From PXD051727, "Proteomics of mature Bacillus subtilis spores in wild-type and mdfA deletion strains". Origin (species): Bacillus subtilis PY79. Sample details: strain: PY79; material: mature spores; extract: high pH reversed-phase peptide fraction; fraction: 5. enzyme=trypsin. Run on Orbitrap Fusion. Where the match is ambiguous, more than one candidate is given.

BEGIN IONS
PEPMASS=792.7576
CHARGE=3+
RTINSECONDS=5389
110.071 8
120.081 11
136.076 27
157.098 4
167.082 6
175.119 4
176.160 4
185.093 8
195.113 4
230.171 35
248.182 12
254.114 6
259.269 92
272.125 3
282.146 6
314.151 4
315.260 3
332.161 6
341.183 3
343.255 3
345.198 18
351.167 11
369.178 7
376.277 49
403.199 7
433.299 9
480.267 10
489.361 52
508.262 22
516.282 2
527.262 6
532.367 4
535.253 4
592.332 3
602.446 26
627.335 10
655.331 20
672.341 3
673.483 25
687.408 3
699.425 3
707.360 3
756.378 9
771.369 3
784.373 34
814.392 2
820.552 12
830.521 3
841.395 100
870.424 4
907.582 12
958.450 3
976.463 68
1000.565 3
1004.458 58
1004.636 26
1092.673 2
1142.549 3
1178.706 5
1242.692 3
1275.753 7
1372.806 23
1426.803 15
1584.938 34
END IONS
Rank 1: [TMT6plex]-DYFEGYPPSSPSFAILK[TMT6plex] [99%]
Chemical formula: C108[13C]8H168N20[15N]2O31; Calculated monoisotopic mass: 2375.2455 Da; Precursor mass error: +2.3 ppm; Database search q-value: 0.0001; Protein match: Bacilliredoxin BrxB (brxB, P54534); Organism: Bacillus subtilis; Measured neutral mass: 2375.251 Da; Order not fixed by the main ion series: none
Marked peaks: 376.277 (y1 +K[TMT6plex]) | 489.361 (y2 +L) | 602.446 (y3 +I) | 673.483 (y4 +A) | 820.552 (y5 +F) | 907.582 (y6 +S) | 1004.636 (y7 +P) | 1178.706 (y9 +SS) | 1275.753 (y10 +P) | 1372.806 (y11 +P) | 345.198 (b1 +[TMT6plex]-D) | 508.262 (b2 +Y) | 655.331 (b3 +F) | 784.373 (b4 +E) | 841.395 (b5 +G) | 1004.458 (b6 +Y) | 480.267 (a2) | 627.335 (a3) | 756.378 (a4) | 976.463 (a6) | 157.098 (int. PS-CO) | 167.082 (int. PS-H2O) | 185.093 (int. PS) | 195.113 (int. PP) | 254.114 (int. PSS-H2O) | 272.125 (int. PSS) | 282.146 (int. PPS) | 314.151 (int. PSF-H2O) | 332.161 (int. PSF) | 369.178 (int. PPSS) | 403.199 (int. PSFA) | 516.282 (int. PSFAI) | 120.081 (imm F) | 136.076 (imm Y) | 230.171 (whole tag)